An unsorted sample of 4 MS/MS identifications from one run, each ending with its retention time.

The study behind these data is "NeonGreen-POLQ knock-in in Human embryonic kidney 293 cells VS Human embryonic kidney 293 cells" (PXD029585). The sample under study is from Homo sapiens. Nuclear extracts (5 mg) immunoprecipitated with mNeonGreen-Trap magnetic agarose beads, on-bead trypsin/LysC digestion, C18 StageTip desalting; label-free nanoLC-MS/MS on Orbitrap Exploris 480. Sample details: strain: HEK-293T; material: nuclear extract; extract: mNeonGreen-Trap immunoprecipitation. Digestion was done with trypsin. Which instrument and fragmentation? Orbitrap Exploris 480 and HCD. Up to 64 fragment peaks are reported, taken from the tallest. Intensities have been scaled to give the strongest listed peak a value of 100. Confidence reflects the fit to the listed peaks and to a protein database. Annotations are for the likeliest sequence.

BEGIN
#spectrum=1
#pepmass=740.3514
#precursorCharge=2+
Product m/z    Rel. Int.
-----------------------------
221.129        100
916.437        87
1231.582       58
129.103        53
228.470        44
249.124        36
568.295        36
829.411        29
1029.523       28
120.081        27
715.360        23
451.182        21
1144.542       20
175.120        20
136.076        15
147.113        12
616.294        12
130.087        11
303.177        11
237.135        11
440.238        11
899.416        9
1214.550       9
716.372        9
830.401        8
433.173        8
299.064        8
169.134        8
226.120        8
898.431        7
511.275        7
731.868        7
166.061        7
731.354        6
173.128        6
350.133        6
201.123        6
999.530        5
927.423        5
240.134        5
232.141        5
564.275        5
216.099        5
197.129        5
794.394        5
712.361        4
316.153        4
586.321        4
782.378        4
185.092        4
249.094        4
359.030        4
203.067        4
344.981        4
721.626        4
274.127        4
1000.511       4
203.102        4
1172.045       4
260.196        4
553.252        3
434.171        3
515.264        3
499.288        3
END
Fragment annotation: 175.12 [y1 +R], 303.18 [y2 +Q], 440.24 [y3 +H], 511.28 [y4 +A], 568.30 [y5 +G], 715.36 [y6 +F], 829.41 [y7 +N], 916.44 [y8 +S], 1029.52 [y9 +I], 515.26 [y9^2], 1144.54 [y10 +D], 1231.58 [y11 +S], 616.29 [y11^2], 249.12 [b2 +TF], 451.18 [b4 +SD], 898.43 [y8-18], 899.42 [y8-17], 1214.55 [y11-17], 433.17 [b4-18], 221.13 [a2], 731.35 [parent-18^2], 173.13 [internal IS-28], 201.12 [internal IS], 203.07 [internal SD], 316.15 [internal SDI], 350.13 [internal FSD], 120.08 [imm. F]
Possible peptides: {"TFSDISNFGAHQR": "99%"}
RT (min): 44.7

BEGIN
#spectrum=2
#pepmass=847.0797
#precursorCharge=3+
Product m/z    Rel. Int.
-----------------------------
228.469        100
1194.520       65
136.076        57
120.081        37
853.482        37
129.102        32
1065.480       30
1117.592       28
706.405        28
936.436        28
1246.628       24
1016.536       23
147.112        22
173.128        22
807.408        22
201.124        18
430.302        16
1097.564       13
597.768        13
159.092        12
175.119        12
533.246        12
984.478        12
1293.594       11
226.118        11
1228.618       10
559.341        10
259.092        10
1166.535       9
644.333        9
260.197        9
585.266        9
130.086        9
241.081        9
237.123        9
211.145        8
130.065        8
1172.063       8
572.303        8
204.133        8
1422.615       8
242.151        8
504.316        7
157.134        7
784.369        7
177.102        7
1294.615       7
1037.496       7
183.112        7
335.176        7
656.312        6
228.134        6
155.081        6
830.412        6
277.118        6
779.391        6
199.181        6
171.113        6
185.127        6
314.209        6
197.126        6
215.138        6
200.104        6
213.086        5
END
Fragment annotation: 147.11 [y1 +K], 260.20 [y2 +L], 430.30 [y4 +GL], 559.34 [y5 +E], 706.41 [y6 +F], 853.48 [y7 +F], 1016.54 [y8 +Y], 1117.59 [y9 +T], 1246.63 [y10 +E], 644.33 [b6], 807.41 [b7 +Y], 936.44 [b8 +E], 1065.48 [b9 +E], 533.25 [b9^2], 1194.52 [b10 +E], 597.77 [b10^2], 1293.59 [b11 +V], 1422.62 [b12 +E], 129.10 [y1-18], 130.09 [y1-17], 1228.62 [y10-18], 201.12 [a2], 1166.54 [a10], 171.11 [internal GL], 241.08 [internal EE-18], 259.09 [internal EE], 277.12 [internal FE], 120.08 [imm. F], 136.08 [imm. Y]
Possible peptides: {"IDRTASYEEEVETYFFEGLLK": "99%"}
RT (min): 97.9

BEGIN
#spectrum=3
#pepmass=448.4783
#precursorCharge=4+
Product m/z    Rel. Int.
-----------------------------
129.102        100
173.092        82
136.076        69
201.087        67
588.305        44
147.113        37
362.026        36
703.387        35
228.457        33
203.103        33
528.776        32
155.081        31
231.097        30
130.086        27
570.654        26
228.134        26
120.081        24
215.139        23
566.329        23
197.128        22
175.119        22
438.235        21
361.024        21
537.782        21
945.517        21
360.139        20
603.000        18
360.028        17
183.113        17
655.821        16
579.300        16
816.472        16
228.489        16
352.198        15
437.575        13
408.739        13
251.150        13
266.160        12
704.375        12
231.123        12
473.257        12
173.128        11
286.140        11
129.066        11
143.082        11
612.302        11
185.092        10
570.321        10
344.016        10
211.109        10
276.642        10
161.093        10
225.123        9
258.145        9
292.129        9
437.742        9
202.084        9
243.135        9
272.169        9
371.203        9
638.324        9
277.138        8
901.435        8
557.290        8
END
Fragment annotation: 147.11 [y1 +K], 438.24 [y3 +YQ], 566.33 [y4 +K], 703.39 [y5 +H], 352.20 [y5^2], 816.47 [y6 +L], 408.74 [y6^2], 945.52 [y7 +E], 473.26 [y7^2], 537.78 [y8^2 +E], 588.31 [y9^2 +T], 201.09 [b2 +AE], 129.10 [y1-18], 130.09 [y1-17], 258.15 [y2-17], 211.11 [y3-17^2], 528.78 [y8-18^2], 579.30 [y9-18^2], 173.09 [a2], 185.09 [internal TT-18], 202.08 [internal NS], 203.10 [internal TT], 215.14 [internal EL-28], 225.12 [internal EL-18], 228.13 [internal LN], 231.10 [internal TE], 243.14 [internal EL], 251.15 [internal LH], 266.16 [internal HK], 292.13 [internal YQ], 360.14 [internal TEE], 136.08 [imm. Y]
Possible peptides: {"AELNSTTEELHKYQK": "99%"}
RT (min): 32.3

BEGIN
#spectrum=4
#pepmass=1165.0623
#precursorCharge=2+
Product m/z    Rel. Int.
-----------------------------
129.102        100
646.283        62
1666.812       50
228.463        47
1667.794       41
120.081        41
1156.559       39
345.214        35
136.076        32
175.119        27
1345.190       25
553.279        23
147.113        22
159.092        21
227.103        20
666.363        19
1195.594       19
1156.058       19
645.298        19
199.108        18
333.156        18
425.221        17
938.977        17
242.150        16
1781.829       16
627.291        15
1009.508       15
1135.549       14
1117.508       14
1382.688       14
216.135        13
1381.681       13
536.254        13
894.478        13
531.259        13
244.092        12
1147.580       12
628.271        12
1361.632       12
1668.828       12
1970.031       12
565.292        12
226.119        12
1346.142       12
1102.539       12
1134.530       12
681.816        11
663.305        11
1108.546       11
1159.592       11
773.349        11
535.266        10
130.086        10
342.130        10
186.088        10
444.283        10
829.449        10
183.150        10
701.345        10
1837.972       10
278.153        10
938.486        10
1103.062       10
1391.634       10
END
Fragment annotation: 147.11 [y1 +K], 278.15 [y2 +M], 425.22 [y3 +F], 553.28 [y4 +Q], 666.36 [y5 +I], 894.48 [y7 +EV], 1009.51 [y8 +D], 1195.59 [y10 +SV], 1381.68 [y11 +W], 1666.81 [y14 +PST], 1781.83 [y15 +D], 186.09 [b2 +QG], 333.16 [b3 +F], 663.31 [b6 +SKD], 1134.53 [b10], 129.10 [y1-18], 130.09 [y1-17], 535.27 [y4-18], 536.25 [y4-17], 531.26 [b5-17], 645.30 [b6-18], 646.28 [b6-17], 1117.51 [b10-17], 1156.06 [parent-18^2], 1156.56 [parent-17^2], 216.14 [internal SK], 242.15 [internal IQ], 120.08 [imm. F], 159.09 [imm. W], 1382.69 [y11 iso1]
Possible peptides: {"QGFSKDPSTWSVDEVIQFMK": "99%"}
RT (min): 88.0